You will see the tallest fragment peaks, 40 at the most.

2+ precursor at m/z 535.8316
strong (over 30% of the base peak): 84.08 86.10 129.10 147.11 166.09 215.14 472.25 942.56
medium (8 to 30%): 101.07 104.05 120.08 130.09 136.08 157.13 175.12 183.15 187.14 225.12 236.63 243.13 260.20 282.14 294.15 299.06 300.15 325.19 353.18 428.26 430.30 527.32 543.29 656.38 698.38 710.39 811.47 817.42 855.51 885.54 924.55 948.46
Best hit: KGGGEIVGLLK
Match confidence: near certain, 99%
Modified residues: none
Molecular formula: C48H87N13O14
Mass error: -0.8 ppm
Share of listed intensity explained: 55%
Cleavages seen: 6 of 10
Order not shown by the fragments: G3-V7
Matched peaks: y1 at 147.11; y2 at 260.20; y4 at 430.30; y9 at 885.54; y10 at 942.56; b8 at 698.38; b9 at 811.47; b10 at 924.55; y1-H2O at 129.10; y1-NH3 at 130.09; p-NH3²⁺ at 527.32; internal-GEI-H2O at 282.14; internal-GEI at 300.15; Imm-K-NH3 at 84.08; Imm-L/I at 86.10

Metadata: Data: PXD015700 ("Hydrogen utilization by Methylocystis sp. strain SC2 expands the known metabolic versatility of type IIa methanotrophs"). Source organism: Methylocystis hydrogenophila. Protein cleavage by trypsin. Measurements were performed with Q Exactive as the instrument.